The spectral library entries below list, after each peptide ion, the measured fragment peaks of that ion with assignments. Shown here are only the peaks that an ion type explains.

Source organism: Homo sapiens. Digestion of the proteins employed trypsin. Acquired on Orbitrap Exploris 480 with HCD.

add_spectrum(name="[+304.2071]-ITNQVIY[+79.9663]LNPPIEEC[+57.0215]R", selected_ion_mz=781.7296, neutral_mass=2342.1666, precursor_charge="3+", x=[101.0706, 175.1186, 216.0416, 329.1259, 335.1494, 357.1208, 402.1893, 418.2976, 450.7153, 456.1890, 464.1918, 470.2048, 519.3453, 593.2336, 633.3884, 733.4513, 761.4457, 803.3696, 860.5139, 883.3938, 900.4217, 973.5982, 1014.4646, 1127.5490, 1128.5531, 1370.5808, 1371.5813], height=[12, 14, 22, 15, 15, 37, 7, 31, 37, 10, 7, 6, 13, 10, 21, 7, 74, 33, 60, 10, 100, 16, 25, 10, 11, 6, 10], annotation=["imm(Q)", "y1+", "imm(Y(ph))", "IY[+79.9663]-CO internal", "y2+", "IY[+79.9663] internal", "y6++", "b1+", "y7++", "VIY[+79.9663] internal", "y3+", "IY[+79.9663]L internal", "b2+", "y4+", "b3+", "a4+", "b4+", "y6+", "b5+", "y7-NH3+", "y7+", "b6+", "y8+", "y9+", "y9+ isotope", "y10+", "y10+ isotope"])
Match probability: 99%

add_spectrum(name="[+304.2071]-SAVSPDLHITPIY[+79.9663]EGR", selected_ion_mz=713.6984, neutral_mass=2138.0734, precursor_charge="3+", x=[102.0547, 110.0710, 136.0755, 175.1187, 216.0420, 232.1405, 305.2145, 463.2833, 556.3067, 562.3512, 649.3832, 814.3479, 861.4626, 897.3848, 915.3957, 946.5522, 974.5467, 1028.4797, 1165.5387], height=[5, 100, 29, 9, 16, 9, 57, 7, 29, 16, 23, 57, 55, 7, 53, 6, 51, 36, 8], annotation=["imm(E)", "imm(H)", "imm(Y)", "y1+", "imm(Y(ph))", "y2+", "intact tag", "b2+", "b8++", "b3+", "b4+", "y6+", "b6+", "y7-H2O+", "y7+", "a7+", "b7+", "y8+", "y9+"])
Match probability: 99%

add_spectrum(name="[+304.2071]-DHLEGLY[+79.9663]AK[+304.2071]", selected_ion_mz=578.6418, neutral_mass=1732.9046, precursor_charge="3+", x=[110.0709, 136.0753, 143.1175, 171.1123, 187.0708, 216.0418, 279.1534, 300.1552, 305.2140, 335.6955, 357.1208, 400.2165, 414.1417, 419.7220, 420.2406, 428.7271, 439.7379, 451.3187, 485.2691, 522.3558, 529.3043, 539.2889, 557.2988, 597.7793, 606.7839, 642.3874, 670.3828, 765.3847, 799.4249, 856.4465, 878.4688, 935.4897, 1046.5216], height=[29, 8, 15, 4, 5, 26, 65, 6, 6, 24, 6, 26, 9, 11, 46, 77, 6, 45, 8, 50, 15, 4, 100, 4, 10, 7, 15, 48, 12, 10, 10, 26, 8], annotation=["imm(H)", "imm(Y)", "GL-CO internal", "GL internal", "EG internal", "imm(Y(ph))", "b2++", "LEG internal", "intact tag", "b3++", "LY[+79.9663] internal", "b4++", "GLY[+79.9663] internal", "b5-H2O++", "b1+", "b5++", "y4++", "y1+", "b6++", "y2+", "a2+", "b2-H2O+", "b2+", "b7-H2O++", "b7++", "a3+", "b3+", "y3+", "b4+", "b5+", "y4+", "y5+", "y6-H2O+"])
Match probability: 99%